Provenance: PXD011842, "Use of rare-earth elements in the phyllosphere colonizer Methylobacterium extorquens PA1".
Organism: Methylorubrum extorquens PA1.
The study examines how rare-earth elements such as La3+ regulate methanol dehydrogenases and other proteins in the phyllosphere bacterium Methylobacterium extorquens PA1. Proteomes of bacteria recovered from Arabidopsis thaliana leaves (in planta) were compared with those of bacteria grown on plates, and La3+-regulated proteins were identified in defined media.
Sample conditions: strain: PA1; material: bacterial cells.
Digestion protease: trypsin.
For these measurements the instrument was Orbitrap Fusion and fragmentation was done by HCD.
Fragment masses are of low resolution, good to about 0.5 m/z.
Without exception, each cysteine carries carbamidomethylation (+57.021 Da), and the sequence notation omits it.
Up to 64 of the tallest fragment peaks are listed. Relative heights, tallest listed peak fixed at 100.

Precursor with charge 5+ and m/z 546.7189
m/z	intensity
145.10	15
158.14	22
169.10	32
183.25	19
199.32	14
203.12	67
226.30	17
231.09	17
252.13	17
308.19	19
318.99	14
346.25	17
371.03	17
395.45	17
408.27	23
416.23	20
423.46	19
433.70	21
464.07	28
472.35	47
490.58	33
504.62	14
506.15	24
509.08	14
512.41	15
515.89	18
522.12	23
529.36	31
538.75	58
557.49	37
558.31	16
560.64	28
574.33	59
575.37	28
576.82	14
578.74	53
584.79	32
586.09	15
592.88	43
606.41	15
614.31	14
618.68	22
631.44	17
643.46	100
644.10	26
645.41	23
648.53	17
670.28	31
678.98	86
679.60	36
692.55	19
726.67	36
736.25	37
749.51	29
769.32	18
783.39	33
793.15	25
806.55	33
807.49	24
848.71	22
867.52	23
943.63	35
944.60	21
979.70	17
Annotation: 203.12 = a2 | 231.09 = b2 | 416.23 = y3 | 433.70 = b8^2+ | 472.35 = y7^2+ or a5 | 512.41 = y4-NH3 | 522.12 = y8^2+ | 529.36 = y4 | 538.75 = b10^2+ | 557.49 = y9^2+ | 574.33 = b11^2+ | 584.79 = y16^3+ | 592.88 = y10^2+ | 643.46 = y11^2+ | 678.98 = y12^2+ | 692.55 = y5 | 769.32 = b7 | 806.55 = y6 | 943.63 = y7 | 944.60 = y7 iso1 | 979.70 = b9
Possible peptides:
- MVGPDRIPIPALLATAAVHNYLIRK, probability 99%
Modifications: none; Molecular formula: C125H209N35O31S; Calculated mass: 2728.5574 Da; Error: +0.2 ppm; Intensity explained: 45%; Bonds covered: 16 of 24; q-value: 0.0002; Precursor neutral mass: 2728.558 Da; Order not shown by the fragments: M1-V2, G3-I7, I23-K25